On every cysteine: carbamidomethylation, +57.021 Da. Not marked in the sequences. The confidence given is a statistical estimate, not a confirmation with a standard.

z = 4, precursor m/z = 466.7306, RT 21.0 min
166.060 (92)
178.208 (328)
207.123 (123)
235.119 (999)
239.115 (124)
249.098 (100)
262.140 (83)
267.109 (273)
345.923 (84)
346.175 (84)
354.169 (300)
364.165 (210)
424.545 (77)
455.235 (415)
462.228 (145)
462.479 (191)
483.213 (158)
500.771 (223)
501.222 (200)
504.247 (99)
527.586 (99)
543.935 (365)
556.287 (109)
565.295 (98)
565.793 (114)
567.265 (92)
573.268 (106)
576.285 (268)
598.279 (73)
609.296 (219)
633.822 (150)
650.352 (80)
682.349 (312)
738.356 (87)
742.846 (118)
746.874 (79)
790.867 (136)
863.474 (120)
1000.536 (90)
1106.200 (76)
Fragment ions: 262.140 is y_2, 650.352 is y_6, 863.474 is y_8, 1000.536 is y_9, 500.771 is y_9^2, 565.295 is y_10^2, 633.822 is y_11^2, 682.349 is y_12^2, 455.235 is y_12^3, 746.874 is y_13^2, 543.935 is y_14^3, 576.285 is y_15^3, 235.119 is b_2, 501.222 is b_4, 598.279 is b_5, 573.268 is b_15^3, 556.287 is y_10-H2O^2, 738.356 is y_13-NH3^2, 354.169 is b_3-H2O, 483.213 is b_4-H2O, 207.123 is a_2, 462.228 is parent-H2O^4, 462.479 is parent-NH3^4, 239.115 is HE-CO internal, 249.098 is HE-H2O internal, 267.109 is HE internal, 364.165 is PHE internal, 504.247 is PPPPD internal, 565.793 is y_10^2 isotope
Hits:
- HPHEPHEHGRPPPPDK 0.99
Modifications: none | Formula: C82H118N28O23 | Bonds covered: 11 of 15 | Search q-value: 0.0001 | Precursor neutral mass: 1862.893 Da | Order not shown by the fragments: G9-R10

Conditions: Sample: Macaca mulatta. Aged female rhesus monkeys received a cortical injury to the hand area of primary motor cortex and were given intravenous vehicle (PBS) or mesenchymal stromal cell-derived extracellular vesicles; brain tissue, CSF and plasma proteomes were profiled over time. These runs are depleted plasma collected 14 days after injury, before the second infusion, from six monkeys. Sample details: material: depleted plasma; health: cortical injury of primary motor cortex; time: 14 days after injury (before second infusion). The peptides come from proteins digested with trypsin. These are HCD spectra acquired on Orbitrap Fusion Lumos.